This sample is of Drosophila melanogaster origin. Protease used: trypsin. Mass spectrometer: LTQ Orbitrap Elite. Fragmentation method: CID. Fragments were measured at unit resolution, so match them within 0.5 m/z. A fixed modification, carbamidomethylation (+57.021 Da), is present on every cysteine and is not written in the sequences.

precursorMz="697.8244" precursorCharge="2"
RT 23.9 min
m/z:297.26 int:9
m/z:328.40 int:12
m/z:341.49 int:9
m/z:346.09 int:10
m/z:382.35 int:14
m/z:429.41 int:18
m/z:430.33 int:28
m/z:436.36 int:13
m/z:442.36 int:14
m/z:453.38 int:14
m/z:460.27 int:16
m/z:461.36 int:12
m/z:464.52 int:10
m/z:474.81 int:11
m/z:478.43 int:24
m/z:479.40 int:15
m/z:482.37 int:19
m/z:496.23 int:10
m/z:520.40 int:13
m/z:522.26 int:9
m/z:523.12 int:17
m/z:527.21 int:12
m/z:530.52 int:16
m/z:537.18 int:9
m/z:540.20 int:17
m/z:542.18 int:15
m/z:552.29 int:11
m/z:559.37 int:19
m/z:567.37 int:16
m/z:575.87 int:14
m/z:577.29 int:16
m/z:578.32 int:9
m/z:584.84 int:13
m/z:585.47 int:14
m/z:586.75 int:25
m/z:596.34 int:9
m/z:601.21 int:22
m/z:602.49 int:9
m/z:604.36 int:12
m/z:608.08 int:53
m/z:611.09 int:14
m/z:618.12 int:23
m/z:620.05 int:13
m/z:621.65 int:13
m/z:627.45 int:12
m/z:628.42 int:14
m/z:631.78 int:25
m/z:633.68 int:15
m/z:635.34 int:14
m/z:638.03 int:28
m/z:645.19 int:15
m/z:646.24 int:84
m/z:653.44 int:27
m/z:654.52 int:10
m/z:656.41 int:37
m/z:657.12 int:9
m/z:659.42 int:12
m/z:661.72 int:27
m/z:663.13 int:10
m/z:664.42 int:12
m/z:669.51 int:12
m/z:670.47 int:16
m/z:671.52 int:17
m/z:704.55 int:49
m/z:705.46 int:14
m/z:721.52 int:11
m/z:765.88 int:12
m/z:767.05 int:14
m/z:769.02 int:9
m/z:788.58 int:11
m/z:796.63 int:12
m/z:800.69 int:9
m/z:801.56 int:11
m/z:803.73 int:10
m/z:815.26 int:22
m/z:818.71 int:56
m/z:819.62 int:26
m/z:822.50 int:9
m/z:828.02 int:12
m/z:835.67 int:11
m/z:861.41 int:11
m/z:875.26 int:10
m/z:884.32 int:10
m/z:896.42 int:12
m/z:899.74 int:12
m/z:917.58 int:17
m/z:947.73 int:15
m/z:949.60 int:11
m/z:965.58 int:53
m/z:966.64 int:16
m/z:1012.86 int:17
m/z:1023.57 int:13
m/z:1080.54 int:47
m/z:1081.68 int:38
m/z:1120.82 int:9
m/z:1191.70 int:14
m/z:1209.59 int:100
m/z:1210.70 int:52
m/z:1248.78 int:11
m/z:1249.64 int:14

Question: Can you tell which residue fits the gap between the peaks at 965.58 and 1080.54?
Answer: Taking the difference yields 114.96, in agreement with aspartate (D), residue mass 115.03.

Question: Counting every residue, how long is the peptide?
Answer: A total of 12 residues.

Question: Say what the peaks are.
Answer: y4 at 478.43; y6 +PE at 704.55; y7 +N at 818.71; y8 +F at 965.58; y9 +D at 1080.54; y10 +E at 1209.59; b4 at 430.33; b5 +F at 577.29; b7 +NP at 788.58; b8 +E at 917.58; b11 +TTE at 1248.78; b3-H2O at 297.26; b5-H2O at 559.37; y6+i at 705.46; y7+i at 819.62; y8+i at 966.64; y9+i at 1081.68; y10+i at 1210.70

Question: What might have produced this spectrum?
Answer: GKEDFNPETTEK (99%)